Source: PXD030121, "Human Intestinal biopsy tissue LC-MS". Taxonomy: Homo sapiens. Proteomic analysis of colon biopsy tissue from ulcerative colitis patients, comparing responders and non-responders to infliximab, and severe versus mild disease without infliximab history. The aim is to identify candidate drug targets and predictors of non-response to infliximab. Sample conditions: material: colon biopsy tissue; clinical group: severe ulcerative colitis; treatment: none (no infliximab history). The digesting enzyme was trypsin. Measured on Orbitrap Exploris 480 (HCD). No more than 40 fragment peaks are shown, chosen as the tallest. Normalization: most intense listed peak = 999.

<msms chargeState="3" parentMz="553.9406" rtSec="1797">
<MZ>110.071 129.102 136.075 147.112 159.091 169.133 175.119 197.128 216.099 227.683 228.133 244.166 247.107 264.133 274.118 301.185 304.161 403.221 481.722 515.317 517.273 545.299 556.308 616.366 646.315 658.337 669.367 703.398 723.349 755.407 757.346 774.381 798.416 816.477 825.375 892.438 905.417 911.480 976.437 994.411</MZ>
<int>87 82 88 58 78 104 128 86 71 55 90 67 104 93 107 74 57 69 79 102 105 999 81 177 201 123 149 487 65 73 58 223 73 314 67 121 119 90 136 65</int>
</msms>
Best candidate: VQSQLQAMQENVER 99%
Modified residues: none
Theoretical neutral mass: 1658.8046 Da
Error: -2.8 ppm
Intensity explained: 24%
Bonds covered: 9 of 13
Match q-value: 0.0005
Annotated peaks:
* 175.119 = y(1) +R
* 304.161 = y(2) +E
* 517.273 = y(4) +NV
* 646.315 = y(5) +E
* 774.381 = y(6) +Q
* 905.417 = y(7) +M
* 976.437 = y(8) +A
* 228.133 = b(2) +VQ
* 556.308 = b(5) +SQL
* 755.407 = b(7) +QA
* 757.346 = y(6)-17